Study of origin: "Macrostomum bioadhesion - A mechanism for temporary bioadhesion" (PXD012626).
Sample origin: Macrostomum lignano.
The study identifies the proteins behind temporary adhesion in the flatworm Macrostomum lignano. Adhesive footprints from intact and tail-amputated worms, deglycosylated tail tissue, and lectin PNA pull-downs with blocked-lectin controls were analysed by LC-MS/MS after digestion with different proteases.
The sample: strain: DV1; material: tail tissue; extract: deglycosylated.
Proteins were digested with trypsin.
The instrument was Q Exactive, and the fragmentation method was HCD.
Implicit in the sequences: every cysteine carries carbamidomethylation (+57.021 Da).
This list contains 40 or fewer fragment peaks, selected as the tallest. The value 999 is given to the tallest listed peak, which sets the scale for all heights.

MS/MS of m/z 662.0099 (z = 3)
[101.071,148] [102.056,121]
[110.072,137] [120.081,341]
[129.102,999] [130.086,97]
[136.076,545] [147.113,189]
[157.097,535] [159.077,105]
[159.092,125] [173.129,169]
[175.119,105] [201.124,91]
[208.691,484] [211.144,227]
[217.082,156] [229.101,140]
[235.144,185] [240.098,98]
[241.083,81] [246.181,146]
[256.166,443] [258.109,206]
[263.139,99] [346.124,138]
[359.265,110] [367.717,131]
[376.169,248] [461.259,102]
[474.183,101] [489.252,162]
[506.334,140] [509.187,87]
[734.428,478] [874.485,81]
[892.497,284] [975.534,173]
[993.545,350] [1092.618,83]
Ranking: {"GVVYSEEQVTGTPMFIVK": 0.99}
Mods: none; Molecular formula: C90H142N20O28S; Bond coverage: 10 of 17; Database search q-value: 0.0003; Neutral mass: 1983.008 Da
Marked peaks: Imm-Q at 101.07, Imm-E at 102.06, Imm-F at 120.08, a2 at 129.10, y1-NH3 at 130.09, Imm-Y at 136.08, y1 at 147.11, b2 at 157.10, internal-TG at 159.08, internal-VT-CO at 173.13, internal-VT at 201.12, internal-SE at 217.08, internal-PM at 229.10, internal-VY-CO at 235.14, internal-EQ-H2O at 240.10, y2 at 246.18, b3 at 256.17, internal-EQ at 258.11, internal-VY at 263.14, internal-SEE at 346.12, y3 at 359.27, y6^2 at 367.72, internal-PMF at 376.17, internal-SEEQ at 474.18, internal-PMFI at 489.25, y4 at 506.33, internal-YSEE at 509.19, y6 at 734.43, y8-H2O at 874.49, y8 at 892.50, y9-H2O at 975.53, y9 at 993.55, y10 at 1092.62